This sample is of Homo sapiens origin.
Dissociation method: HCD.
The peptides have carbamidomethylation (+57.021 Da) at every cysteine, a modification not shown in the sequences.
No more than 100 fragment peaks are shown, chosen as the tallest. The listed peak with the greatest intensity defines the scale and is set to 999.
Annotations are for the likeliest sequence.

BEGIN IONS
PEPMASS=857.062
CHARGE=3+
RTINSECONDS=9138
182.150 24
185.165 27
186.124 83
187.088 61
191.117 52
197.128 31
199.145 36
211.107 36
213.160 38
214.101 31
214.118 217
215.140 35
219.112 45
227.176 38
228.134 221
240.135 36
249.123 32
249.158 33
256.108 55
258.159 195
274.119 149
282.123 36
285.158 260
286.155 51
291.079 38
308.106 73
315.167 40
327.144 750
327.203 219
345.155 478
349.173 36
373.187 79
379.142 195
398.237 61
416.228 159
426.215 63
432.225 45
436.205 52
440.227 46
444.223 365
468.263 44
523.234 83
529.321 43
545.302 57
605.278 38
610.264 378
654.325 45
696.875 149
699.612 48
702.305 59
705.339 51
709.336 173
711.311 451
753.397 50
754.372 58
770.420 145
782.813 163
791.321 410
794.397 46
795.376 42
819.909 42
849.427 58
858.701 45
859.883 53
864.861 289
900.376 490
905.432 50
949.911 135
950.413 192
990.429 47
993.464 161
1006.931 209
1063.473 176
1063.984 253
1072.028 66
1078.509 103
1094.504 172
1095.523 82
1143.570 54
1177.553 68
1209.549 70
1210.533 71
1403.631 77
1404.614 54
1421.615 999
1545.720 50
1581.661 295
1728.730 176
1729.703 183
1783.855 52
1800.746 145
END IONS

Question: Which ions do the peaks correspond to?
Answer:
| m/z | ion |
|---|---|
| 1421.615 | y13 |
| 327.144 | b3-H2O |
| 900.376 | y16 2+ |
| 345.155 | b3 |
| 711.311 | y13 2+ |
| 791.321 | y14 2+ |
| 610.264 | y6 |
| 444.223 | b4 |
| 1581.661 | y14 |
| 864.861 | y15 2+ |
| 285.158 | internal-NVA |
| 1063.984 | y19 2+ M+1 |
| 228.134 | internal-LN |
| 327.203 | internal-VLN |
| 214.118 | internal-NV |
| 1006.931 | y18 2+ |
| 258.159 | internal-WV-CO |
| 379.142 | internal-AFC |
| 950.413 | y17 2+ M+1 |
| 1063.473 | y19 2+ |
| 1728.730 | y15 |
| 709.336 | y7 |
| 1094.504 | y10 |
| 782.813 | y14-NH3 2+ |
| 993.464 | y9 |
| 416.228 | a4 |
| 274.119 | internal-SW |
| 770.420 | b7 |
| 949.911 | y17 2+ |
| 186.124 | internal-NV-CO |
| 523.234 | y5 |
| 373.187 | internal-SWV |
| 1403.631 | y13-H2O |
| 308.106 | internal-FC |
| 1209.549 | y11 |
| 426.215 | b4-H2O |
| 398.237 | internal-LNVA |
| 702.305 | y13-H2O 2+ |
| 256.108 | internal-SW-H2O |
| 1404.614 | y13-NH3 |
| 436.205 | y4 |
| 191.117 | internal-AF-CO |
| 286.155 | internal-WV |
| 753.397 | b7-NH3 |
| 219.112 | internal-AF |
| 654.325 | b6-NH3 |
| 432.225 | internal-NVAF |
| 213.160 | internal-VL |
| 605.278 | y11 2+ |
| 349.173 | y3 |
| 185.165 | internal-VL-CO |

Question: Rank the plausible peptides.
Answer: ASWVLNVAFCPDDTHFVSSSSDK, 99%